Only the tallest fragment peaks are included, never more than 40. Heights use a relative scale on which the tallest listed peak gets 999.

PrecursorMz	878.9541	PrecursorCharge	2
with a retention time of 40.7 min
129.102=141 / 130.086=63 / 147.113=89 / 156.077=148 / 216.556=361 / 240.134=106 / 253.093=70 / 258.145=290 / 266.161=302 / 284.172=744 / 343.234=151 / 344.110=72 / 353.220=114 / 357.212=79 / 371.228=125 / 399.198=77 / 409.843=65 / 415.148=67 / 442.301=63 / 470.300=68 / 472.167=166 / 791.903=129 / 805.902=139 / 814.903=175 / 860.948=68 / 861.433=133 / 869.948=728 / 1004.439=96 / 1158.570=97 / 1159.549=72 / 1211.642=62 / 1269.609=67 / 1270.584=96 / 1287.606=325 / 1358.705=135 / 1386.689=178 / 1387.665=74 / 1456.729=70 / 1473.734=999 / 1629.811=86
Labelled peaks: 147.113 y1, 284.172 y2, 399.198 y3, 1158.570 y9, 1287.606 y10, 1386.689 y11, 258.145 b3, 371.228 b4, 470.300 b5, 1211.642 b11, 1358.705 b12, 1473.734 b13, 805.902 b14 2+, 129.102 y1-H2O, 130.086 y1-NH3, 266.161 y2-H2O, 1269.609 y10-H2O, 1270.584 y10-NH3, 240.134 b3-H2O, 353.220 b4-H2O, 343.234 a4, 442.301 a5, 869.948 prec-H2O 2+, 253.093 internal-DH, 357.212 internal-GSLV
Assignment: LGSLVENNERVFDHK
Estimated confidence: 99%
Formula: C76H121N23O25; Intensity explained: 75%; Backbone bonds with an ion: 8 of 14; Protein's organism: Mus musculus; Residues whose order the peaks leave open: L1-S3, N7-V11

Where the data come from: The sample derives from Mus musculus. Experimental condition: strain: NRAS-mutated mouse melanoma cells; material: cultured melanoma cells; medium: HAM F-12 with 10% fetal bovine serum; extract: anti-ARAF immunoprecipitation, on-bead tryptic digest. Enzyme: trypsin. Instrument: Q Exactive HF-X; fragmentation: HCD.